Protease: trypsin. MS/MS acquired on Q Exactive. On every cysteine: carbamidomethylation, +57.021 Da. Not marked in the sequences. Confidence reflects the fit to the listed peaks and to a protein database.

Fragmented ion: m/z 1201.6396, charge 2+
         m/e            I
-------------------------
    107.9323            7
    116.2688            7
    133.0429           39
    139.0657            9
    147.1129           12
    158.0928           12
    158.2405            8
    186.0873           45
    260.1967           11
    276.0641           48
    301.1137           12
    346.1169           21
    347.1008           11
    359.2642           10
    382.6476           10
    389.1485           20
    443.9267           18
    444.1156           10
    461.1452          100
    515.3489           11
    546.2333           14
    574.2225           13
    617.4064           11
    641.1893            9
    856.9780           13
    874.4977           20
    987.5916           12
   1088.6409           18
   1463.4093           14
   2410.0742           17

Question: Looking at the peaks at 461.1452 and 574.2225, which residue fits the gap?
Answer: gap=113.0773; residue=leucine or isoleucine (L/I); residue mass=113.0841

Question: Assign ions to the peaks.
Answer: 133.0429 [imm(C(cam))], 147.1129 [y1], 158.0928 [a2], 186.0873 [b2], 260.1967 [y2], 276.0641 [internal CD], 301.1137 [internal NGE], 346.1169 [b3], 347.1008 [internal ACD], 359.2642 [y3], 389.1485 [internal CDI], 444.1156 [b4-NH3], 461.1452 [b4], 515.3489 [y5], 546.2333 [a5], 574.2225 [b5], 874.4977 [y9], 987.5916 [y10], 1088.6409 [y11]

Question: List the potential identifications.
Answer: {"NACDILTNGEIITLNGSTGVVLK": 0.99}

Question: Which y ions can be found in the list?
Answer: y1, y2, y3, y5, y9, y10 and y11.

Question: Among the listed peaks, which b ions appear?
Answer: b2, b3, b4 and b5.

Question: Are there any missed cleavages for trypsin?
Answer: Zero missed sites.

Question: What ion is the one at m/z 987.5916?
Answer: The peak at m/z 987.5916 comes from y10, that is, the last 10 residues (LNGSTGVVLK), charge 1+.